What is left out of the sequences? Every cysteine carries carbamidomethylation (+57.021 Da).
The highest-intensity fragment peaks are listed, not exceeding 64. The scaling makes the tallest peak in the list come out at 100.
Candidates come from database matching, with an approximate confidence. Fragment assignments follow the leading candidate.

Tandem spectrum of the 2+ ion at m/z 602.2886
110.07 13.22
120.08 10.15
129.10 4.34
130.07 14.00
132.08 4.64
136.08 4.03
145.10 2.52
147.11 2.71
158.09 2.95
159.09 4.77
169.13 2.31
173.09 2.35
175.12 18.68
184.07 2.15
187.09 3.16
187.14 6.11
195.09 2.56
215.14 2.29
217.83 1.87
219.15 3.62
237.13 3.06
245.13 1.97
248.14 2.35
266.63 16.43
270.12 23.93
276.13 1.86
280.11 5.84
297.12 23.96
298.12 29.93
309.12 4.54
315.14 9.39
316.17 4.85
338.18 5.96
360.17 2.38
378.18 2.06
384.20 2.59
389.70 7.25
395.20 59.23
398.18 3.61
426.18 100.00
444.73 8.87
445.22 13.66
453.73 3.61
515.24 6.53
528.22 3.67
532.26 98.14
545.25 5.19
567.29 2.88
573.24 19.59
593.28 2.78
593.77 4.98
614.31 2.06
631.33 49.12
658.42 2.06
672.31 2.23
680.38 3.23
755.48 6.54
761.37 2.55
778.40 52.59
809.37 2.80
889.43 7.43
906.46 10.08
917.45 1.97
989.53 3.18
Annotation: 175.12 (y1); 338.18 (y2); 395.20 (y3); 532.26 (y4); 266.63 (y4^2); 631.33 (y5); 316.17 (y5^2); 778.40 (y6); 389.70 (y6^2); 906.46 (y7); 453.73 (y7^2); 298.12 (b2); 426.18 (b3); 573.24 (b4); 672.31 (b5); 809.37 (b6); 515.24 (b8^2); 158.09 (y1-17); 378.18 (y3-17); 614.31 (y5-17); 761.37 (y6-17); 889.43 (y7-17); 445.22 (y7-17^2); 280.11 (b2-18); 270.12 (a2); 398.18 (a3); 545.25 (a4); 593.28 (parent-18^2); 593.77 (parent-17^2); 195.09 (internal HG); 237.13 (internal VH); 248.14 (internal QF-28); 276.13 (internal QF); 315.14 (internal WQ); 384.20 (internal FVH); 110.07 (imm(H)); 120.08 (imm(F)); 136.08 (imm(Y)); 159.09 (imm(W))
Plausible peptides:
1. [-17.0265]-QWQFVHGYR (0.99)
Molecular formula: C58H74N16O13
Theoretical neutral mass: 1202.5621 Da
Mass error: +0.4 ppm
Cleavages seen: 7 of 8
Protein: Uncharacterized protein (A0A0F7SKI4)
Order not shown by the fragments: Q1-W2
Looks chimeric with: THGASLLLEQPALVVTR, 3+, precursor 602.35. Ions: 567.29 (b6); 658.42 (y6); 680.38 (b7); 755.48 (y7)

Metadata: The sample is from Phaffia rhodozyma. Enzymatic digestion was performed using trypsin. The instrument was Q Exactive HF-X, and the fragmentation method was HCD.